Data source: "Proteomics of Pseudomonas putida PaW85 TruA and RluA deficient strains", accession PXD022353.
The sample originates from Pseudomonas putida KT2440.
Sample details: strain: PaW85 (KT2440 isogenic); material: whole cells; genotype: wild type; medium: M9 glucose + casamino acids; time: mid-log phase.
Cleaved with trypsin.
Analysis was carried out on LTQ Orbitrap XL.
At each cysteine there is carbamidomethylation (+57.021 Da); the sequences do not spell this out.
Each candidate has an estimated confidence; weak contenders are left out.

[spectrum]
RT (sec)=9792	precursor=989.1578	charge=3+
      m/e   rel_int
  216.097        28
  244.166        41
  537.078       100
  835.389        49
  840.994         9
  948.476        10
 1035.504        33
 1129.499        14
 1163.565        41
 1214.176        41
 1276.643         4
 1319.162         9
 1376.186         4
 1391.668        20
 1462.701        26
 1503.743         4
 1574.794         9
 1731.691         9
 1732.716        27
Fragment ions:
y8 835.389
y9 +I 948.476
y10 +S 1035.504
y11 +Q 1163.565
y12 +L 1276.643
y13 +N[Deamidated] 1391.668
y14 +A 1462.701
y25++ 1319.162
b2 +SQ 216.097
b14 1503.743
b15 +A 1574.794
Best candidate: SQLGAVQNRFDSTVAN[Deamidated]LQSISENSTAAR - 85%; else other - 15%
Modified residues: deamidation on N16
Mass error: -0.7 ppm
Cleavages seen: 9 of 27
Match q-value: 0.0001
From protein: Flagellin (fliC, Q88ES5)
Protein positions: 616-643
Observed mass: 2964.452 Da
Stretches of unproven order: S1-Q2, G4-V14, S21-R28